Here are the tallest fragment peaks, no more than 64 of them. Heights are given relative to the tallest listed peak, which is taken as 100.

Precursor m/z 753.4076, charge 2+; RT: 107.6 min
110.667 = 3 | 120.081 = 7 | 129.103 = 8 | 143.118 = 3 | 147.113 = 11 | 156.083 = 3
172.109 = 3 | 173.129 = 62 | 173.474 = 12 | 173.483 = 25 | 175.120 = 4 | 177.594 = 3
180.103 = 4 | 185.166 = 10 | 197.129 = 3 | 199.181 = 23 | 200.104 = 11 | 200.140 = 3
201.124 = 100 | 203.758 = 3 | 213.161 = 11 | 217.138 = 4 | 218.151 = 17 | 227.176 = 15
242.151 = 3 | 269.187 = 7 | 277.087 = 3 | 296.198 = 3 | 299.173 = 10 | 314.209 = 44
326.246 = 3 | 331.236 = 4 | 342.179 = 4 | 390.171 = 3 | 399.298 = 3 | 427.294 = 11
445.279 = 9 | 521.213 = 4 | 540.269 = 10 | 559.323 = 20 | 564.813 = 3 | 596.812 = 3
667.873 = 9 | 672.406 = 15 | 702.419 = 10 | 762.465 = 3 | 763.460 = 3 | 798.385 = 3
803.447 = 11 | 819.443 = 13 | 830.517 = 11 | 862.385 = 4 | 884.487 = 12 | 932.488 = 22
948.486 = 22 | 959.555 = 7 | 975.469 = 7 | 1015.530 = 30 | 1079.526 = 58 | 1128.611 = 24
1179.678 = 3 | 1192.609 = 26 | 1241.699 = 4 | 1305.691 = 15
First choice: TVILMEM(ox)INNIAK 50%; TVILM(ox)EMINNIAK 50%
Localization is not certain.
Precursor neutral mass: 1504.801 Da
What each peak is (first sequence): y1 at 147.113; y2 at 218.151; y3 at 331.236; y4 at 445.279; y5 at 559.323; y6 at 672.406; y7 at 819.443; y8 at 948.486; y9 at 1079.526; y9++ at 540.269; y10 at 1192.609; y10++ at 596.812; y11 at 1305.691; b2 at 201.124; b3 at 314.209; b4 at 427.294; y1-H2O at 129.103; y2-H2O at 200.140; y8-CH4SO at 884.487; y9-CH4SO at 1015.530; y10-CH4SO at 1128.611; y10-CH4SO++ at 564.813; y11-CH4SO at 1241.699; b3-H2O at 296.198; a2 at 173.129; a4 at 399.298; internal VI-CO at 185.166; internal IL-CO at 199.181; internal VI at 213.161; internal IL at 227.176; internal EM(ox) at 277.087; internal NIA at 299.173; internal VIL at 326.246; internal INN at 342.179; internal EM(ox)I at 390.171; internal LMEM(ox) at 521.213

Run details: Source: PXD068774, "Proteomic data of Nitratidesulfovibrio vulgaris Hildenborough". Source organism: Nitratidesulfovibrio vulgaris str. Hildenborough. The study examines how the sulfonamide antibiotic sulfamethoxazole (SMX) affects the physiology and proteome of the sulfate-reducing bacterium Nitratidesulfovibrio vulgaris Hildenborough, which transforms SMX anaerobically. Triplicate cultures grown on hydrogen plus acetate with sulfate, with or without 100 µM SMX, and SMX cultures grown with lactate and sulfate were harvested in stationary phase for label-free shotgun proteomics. Sample details: strain: Hildenborough DSM 644; material: whole cell pellet; treatment: no sulfamethoxazole; dose: 0 µM; medium: hydrogen, acetate, sulfate; time: day 31, late stationary phase; extract: tryptic digest of crude extract. Protease used: trypsin. Run on Orbitrap Fusion, fragmented with HCD.